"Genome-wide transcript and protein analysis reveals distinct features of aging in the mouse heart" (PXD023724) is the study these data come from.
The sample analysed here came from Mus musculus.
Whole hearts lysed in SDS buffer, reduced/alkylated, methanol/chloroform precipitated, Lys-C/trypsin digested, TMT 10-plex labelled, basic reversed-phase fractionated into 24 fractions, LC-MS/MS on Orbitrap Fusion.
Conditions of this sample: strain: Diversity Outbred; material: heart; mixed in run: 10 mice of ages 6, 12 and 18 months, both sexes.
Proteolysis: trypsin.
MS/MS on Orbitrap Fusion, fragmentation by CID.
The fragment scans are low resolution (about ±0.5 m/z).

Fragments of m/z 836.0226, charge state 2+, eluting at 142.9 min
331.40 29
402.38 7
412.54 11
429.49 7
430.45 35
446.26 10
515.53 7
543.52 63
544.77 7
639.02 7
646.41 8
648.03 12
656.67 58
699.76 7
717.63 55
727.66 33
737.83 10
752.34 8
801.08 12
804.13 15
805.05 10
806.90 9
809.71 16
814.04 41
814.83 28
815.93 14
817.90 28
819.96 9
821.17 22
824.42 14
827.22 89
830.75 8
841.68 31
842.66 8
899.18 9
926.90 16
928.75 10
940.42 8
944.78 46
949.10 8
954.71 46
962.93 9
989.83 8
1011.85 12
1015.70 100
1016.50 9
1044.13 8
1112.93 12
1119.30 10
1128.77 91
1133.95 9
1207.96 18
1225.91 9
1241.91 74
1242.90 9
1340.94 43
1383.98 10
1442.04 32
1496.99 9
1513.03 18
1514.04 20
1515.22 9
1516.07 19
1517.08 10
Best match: (tmt)-TVLLANIGTISAIR
How sure: 0.99
Modifications: a TMT 6/10/11-plex tag on the N-terminus
Elemental formula: C72[13C]4H136N19[15N]O21
Precursor error: +0.8 ppm
Intensity explained: 65%
Bond coverage: 12 of 13
From protein: PGC-1 and ERR-induced regulator in muscle protein 1 (Perm1, Q149B8)
Species: Mus musculus
Order not fixed by the main ion series: S11-A12
Annotated peaks: y10 at 1015.70, y11 at 1128.77, precursor-H2O(2+) at 827.22, y12 at 1241.91, b3 at 543.52, b4 at 656.67, y7 at 717.63, y9 at 944.78, b7 at 954.71, y13 at 1340.94, b2 at 430.45, b5 at 727.66, b6 at 841.68, b1 at 331.40, b10-H2O at 1207.96, b9 at 1112.93, b8 at 1011.85, b12 at 1383.98, y10 M+1 at 1016.50, b10 at 1225.91, y12 M+1 at 1242.90, b13 at 1496.99, b6 M+1 at 842.66, y8 at 830.75, a2 at 402.38, a3 at 515.53, y4-NH3 at 429.49